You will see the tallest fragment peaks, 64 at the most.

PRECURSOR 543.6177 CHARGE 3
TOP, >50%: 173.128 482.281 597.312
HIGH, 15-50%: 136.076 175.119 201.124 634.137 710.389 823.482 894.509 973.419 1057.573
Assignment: VTDQQYAILDGHLR
Conf.: firm, 99%
PTMs: none
Chemical formula: C71H113N21O23
Theoretical neutral mass: 1627.8318 Da
Mass error: -0.3 ppm
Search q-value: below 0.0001
Residues the ladder does not order: V1-T2, D3-Q5, G11-L13
Peak labels: 136.076 (Imm-Y), 173.128 (a2), 175.119 (y1), 201.124 (b2), 482.281 (y4), 597.312 (y5), 710.389 (y6), 823.482 (y7), 894.509 (y8), 1057.573 (y9)

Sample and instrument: Derived from Microbacterium sp. Sample conditions: strain: Viu2A. Digestion protease: trypsin. Recorded on Q Exactive HF.